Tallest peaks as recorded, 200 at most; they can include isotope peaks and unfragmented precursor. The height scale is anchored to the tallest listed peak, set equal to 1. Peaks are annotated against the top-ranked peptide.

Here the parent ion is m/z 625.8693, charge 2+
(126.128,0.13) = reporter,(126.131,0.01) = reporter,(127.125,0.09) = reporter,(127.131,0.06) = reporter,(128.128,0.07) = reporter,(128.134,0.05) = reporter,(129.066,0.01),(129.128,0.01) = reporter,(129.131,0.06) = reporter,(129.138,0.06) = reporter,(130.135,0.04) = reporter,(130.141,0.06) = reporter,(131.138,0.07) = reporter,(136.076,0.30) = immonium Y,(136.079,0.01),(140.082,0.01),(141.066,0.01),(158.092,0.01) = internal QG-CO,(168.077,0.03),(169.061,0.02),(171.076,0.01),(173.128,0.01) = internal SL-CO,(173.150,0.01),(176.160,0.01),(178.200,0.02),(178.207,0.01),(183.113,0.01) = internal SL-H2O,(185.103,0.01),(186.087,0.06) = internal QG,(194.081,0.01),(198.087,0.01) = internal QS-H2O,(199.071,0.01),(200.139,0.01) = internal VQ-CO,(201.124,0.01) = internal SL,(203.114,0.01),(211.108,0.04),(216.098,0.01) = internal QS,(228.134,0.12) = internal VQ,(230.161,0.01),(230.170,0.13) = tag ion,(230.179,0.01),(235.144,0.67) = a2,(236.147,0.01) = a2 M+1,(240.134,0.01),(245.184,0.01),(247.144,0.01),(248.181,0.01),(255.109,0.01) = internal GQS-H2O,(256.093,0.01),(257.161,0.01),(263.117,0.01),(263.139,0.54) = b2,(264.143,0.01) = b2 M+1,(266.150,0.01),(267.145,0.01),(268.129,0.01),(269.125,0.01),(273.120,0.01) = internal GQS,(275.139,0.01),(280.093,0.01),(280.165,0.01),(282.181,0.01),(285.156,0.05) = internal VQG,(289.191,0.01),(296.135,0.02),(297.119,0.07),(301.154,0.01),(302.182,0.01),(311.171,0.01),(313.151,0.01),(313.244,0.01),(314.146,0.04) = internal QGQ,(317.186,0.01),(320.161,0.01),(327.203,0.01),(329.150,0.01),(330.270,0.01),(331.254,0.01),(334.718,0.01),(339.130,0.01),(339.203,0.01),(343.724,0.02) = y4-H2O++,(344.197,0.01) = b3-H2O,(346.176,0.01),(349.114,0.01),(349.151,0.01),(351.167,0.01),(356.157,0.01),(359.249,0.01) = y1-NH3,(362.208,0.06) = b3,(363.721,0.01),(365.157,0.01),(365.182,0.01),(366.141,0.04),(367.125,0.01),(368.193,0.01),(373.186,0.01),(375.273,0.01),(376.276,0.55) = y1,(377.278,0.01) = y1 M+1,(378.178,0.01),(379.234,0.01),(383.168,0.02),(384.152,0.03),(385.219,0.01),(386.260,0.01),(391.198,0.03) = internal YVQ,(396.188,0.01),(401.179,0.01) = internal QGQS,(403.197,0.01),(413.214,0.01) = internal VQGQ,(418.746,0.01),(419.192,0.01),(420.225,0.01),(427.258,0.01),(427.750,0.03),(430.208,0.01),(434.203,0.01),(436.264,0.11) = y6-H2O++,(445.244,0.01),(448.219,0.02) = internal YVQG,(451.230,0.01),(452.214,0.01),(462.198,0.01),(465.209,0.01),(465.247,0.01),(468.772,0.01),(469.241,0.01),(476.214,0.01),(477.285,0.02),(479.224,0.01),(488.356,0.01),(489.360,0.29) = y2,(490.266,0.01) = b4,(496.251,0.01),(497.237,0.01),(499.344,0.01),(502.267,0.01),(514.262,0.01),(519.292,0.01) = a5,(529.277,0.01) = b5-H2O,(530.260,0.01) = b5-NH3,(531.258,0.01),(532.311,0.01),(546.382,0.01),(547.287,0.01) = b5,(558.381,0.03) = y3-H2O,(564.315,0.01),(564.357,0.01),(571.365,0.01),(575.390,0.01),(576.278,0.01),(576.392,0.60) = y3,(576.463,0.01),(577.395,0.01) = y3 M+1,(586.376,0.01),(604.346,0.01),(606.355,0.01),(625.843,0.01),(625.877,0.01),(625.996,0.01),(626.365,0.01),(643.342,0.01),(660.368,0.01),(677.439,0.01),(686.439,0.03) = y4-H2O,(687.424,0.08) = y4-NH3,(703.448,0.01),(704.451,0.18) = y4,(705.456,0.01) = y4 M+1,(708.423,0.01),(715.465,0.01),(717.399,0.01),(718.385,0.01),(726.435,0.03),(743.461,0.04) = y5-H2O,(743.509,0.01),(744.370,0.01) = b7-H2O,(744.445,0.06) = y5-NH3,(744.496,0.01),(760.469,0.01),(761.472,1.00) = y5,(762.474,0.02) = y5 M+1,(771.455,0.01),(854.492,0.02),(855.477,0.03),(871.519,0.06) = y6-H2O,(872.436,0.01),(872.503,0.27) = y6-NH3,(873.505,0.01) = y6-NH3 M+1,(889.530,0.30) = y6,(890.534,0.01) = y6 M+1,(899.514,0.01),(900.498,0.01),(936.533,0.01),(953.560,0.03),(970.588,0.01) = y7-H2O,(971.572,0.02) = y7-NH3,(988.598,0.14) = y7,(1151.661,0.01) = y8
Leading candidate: VYVQGQSLK(tmt)
Match confidence: 99%
PTMs: a TMT 6/10/11-plex tag on K9
Molecular formula: C54[13C]4H96N13[15N]O16
Calculated monoisotopic mass: 1249.7233 Da
Explained intensity: 86%
Bond coverage: 8 of 8
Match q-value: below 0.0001
From protein: Complement factor H (Cfh, P06909)
Protein positions: 405-413
Measured neutral mass: 1249.724 Da
Order not shown by the fragments: none

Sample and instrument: Sample organism: Mus musculus. Recorded for this sample: run type: fraction series; material: liver; genotype: Hlcs floxed; time: 24 h fasted; tmt mix: eGFP-injected control and iCre-injected Hlcs liver knockout; fraction: 15. Digestion enzyme: trypsin. The fragmentation method was HCD, and the measurements were made on Orbitrap Fusion Lumos.